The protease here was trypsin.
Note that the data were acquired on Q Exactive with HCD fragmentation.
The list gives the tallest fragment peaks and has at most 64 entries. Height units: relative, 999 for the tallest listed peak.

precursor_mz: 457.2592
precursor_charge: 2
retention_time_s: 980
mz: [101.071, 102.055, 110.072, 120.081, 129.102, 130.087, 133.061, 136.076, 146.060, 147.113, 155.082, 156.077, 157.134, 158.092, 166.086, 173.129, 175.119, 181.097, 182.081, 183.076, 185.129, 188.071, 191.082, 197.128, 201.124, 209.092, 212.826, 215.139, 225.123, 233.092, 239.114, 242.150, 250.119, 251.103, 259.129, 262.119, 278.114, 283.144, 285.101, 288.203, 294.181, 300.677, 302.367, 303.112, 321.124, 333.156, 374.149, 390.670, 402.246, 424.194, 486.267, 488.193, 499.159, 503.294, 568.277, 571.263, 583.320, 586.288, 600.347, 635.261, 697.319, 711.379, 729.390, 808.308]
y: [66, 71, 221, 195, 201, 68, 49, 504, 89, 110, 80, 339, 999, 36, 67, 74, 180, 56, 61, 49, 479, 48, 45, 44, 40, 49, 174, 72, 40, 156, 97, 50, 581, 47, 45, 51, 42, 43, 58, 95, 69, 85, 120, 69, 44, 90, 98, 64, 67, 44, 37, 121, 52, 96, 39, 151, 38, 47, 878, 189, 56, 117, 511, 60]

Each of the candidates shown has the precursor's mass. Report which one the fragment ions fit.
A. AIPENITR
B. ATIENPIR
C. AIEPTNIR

The peptide is AIEPTNIR (C). Matched b and y ion counts: 4 for A, 2 for B and 8 for C.

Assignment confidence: firm
Explained peaks: 102.06 Imm-E | 157.13 a2 | 158.09 y1-NH3 | 175.12 y1 | 185.13 b2 | 288.20 y2 | 300.68 y5²⁺ | 402.25 y3 | 486.27 y4-NH3 | 503.29 y4 | 583.32 y5-NH3 | 600.35 y5 | 711.38 y6-H2O | 729.39 y6